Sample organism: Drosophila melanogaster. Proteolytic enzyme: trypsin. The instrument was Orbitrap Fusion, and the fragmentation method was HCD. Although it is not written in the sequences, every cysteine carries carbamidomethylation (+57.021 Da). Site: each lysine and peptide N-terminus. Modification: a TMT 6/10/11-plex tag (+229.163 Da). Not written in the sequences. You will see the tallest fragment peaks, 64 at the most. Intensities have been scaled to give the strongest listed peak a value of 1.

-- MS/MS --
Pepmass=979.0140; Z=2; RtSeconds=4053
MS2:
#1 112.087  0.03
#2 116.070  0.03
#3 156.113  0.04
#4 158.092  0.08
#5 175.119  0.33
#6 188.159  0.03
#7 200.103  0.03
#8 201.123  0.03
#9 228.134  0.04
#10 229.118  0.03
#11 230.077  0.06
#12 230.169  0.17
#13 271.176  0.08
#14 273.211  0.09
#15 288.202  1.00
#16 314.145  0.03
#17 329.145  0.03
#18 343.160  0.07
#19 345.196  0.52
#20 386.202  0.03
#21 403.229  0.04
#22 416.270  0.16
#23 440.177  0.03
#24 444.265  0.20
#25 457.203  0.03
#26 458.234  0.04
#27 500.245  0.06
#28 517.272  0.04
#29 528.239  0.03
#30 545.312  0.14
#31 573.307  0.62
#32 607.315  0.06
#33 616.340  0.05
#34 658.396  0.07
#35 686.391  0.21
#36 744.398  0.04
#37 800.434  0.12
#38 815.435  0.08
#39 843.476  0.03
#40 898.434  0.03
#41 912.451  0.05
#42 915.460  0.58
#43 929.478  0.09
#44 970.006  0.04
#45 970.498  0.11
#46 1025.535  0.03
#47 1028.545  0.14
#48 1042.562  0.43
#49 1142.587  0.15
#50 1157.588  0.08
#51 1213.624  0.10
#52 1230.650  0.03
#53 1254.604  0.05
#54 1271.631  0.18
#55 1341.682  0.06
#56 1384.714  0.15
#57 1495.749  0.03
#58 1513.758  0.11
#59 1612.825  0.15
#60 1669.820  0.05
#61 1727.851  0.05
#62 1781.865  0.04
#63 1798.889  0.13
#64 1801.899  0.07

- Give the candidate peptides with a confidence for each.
  1. DVEINDLNAQVNDLR - firm, 99%

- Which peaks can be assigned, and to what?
  112.087 is immonium R-17 | 158.092 is y1-17 | 175.119 is y1 | 200.103 is internal-AQ | 201.123 is internal-VE-28 | 228.134 is internal-IN | 229.118 is internal-VE | 230.077 is internal-ND | 230.169 is tag ion | 271.176 is y2-17 | 288.202 is y2 | 314.145 is internal-NAQ | 329.145 is internal-VND | 343.160 is internal-IND | 345.196 is b1 | 386.202 is y3-17 | 403.229 is y3 | 416.270 is a2 | 444.265 is b2 | 457.203 is internal-NDLN | 500.245 is y4-17 | 517.272 is y4 | 545.312 is a3 | 573.307 is b3 | 616.340 is y5 | 658.396 is a4 | 686.391 is b4 | 744.398 is y6 | 800.434 is b5 | 815.435 is y7 | 898.434 is b6-17 | 912.451 is y8-17 | 915.460 is b6 | 929.478 is y8 | 970.006 is parent-18(2+) | 970.498 is parent-17(2+) | 1025.535 is y9-17 | 1028.545 is b7 | 1042.562 is y9 | 1142.587 is b8 | 1157.588 is y10 | 1213.624 is b9 | 1254.604 is y11-17 | 1271.631 is y11 | 1341.682 is b10 | 1384.714 is y12 | 1495.749 is y13-18 | 1513.758 is y13 | 1612.825 is y14 | 1669.820 is b13

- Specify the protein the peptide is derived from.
  Troponin I (wupA-RA, E4NKM1), residues 121 to 135; number of other genes with the same peptide: 1.

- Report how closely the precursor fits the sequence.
  The error is +1.0 ppm relative to the theoretical m/z of 979.0130.

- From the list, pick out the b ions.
  b1, b2, b3, b4, b5, b6, b7, b8, b9, b10 and b13.